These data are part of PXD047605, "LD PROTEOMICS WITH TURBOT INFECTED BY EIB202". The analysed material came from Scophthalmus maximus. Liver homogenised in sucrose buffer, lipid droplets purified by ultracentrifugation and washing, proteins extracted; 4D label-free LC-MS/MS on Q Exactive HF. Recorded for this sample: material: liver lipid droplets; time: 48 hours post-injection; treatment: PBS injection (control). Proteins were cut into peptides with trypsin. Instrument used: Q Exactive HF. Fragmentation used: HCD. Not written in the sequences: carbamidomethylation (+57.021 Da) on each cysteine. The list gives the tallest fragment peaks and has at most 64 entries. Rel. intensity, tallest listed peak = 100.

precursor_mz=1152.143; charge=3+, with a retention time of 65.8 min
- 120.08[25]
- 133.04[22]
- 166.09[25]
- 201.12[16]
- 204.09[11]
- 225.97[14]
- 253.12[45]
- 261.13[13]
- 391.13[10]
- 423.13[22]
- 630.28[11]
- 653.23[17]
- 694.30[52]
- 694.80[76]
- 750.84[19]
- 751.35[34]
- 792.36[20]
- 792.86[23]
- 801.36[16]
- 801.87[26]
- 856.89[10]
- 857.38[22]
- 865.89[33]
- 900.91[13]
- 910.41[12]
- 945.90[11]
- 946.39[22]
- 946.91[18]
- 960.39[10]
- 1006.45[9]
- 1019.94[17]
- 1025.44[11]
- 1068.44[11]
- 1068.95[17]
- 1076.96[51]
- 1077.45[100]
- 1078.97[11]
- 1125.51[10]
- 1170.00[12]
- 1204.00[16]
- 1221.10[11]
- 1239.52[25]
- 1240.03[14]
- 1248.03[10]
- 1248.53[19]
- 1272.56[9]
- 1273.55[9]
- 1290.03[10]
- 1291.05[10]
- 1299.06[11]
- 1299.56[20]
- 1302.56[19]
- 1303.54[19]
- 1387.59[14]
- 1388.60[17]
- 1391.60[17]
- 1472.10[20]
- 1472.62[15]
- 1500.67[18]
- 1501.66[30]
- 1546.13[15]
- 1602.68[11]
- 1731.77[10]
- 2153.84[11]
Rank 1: YEEHTIHNTFDITECFDPSSATGECM[Oxidation]LSF [fairly confident]
Modifications: oxidation on M26 | Chemical formula: C148H212N36O54S3 | Explained intensity: 68% | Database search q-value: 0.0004 | Precursor neutral mass: 3453.407 Da | Termini: one end was not made by the enzyme
Peak identities:
- 120.08[25] immonium F
- 133.04[22] immonium C(cam)
- 166.09[25] y1
- 201.12[16] internal-LS
- 204.09[11] ?
- 225.97[14] ?
- 253.12[45] y2
- 261.13[13] internal-M[Oxidation]L
- 391.13[10] internal-TEC
- 423.13[22] internal-CFD
- 630.28[11] ?
- 653.23[17] ?
- 694.30[52] b11 2+
- 694.80[76] b11 2+ iso1
- 750.84[19] b12 2+
- 751.35[34] b12 2+ iso1
- 792.36[20] b13-H2O 2+
- 792.86[23] b13-NH3 2+
- 801.36[16] b13 2+
- 801.87[26] b13 2+ iso1
- 856.89[10] b14-H2O 2+
- 857.38[22] b14-NH3 2+
- 865.89[33] b14 2+
- 900.91[13] ?
- 910.41[12] b7
- 945.90[11] b15 2+
- 946.39[22] b15 2+ iso1
- 946.91[18] ?
- 960.39[10] y8
- 1006.45[9] b8-H2O
- 1019.94[17] ?
- 1025.44[11] ?
- 1068.44[11] b17-NH3 2+
- 1068.95[17] b17-NH3 2+ iso1
- 1076.96[51] b17 2+
- 1077.45[100] ?
- 1078.97[11] ?
- 1125.51[10] b9
- 1170.00[12] ?
- 1204.00[16] b20-NH3 2+
- 1221.10[11] ?
- 1239.52[25] b21-NH3 2+
- 1240.03[14] ?
- 1248.03[10] b21 2+
- 1248.53[19] b21 2+ iso1
- 1272.56[9] b10
- 1273.55[9] ?
- 1290.03[10] b22-NH3 2+
- 1291.05[10] ?
- 1299.06[11] ?
- 1299.56[20] ?
- 1302.56[19] y12
- 1303.54[19] ?
- 1387.59[14] b11
- 1388.60[17] b11 iso1
- 1391.60[17] b24 2+
- 1472.10[20] ?
- 1472.62[15] ?
- 1500.67[18] b12
- 1501.66[30] b12 iso1
- 1546.13[15] ?
- 1602.68[11] ?
- 1731.77[10] ?
- 2153.84[11] ?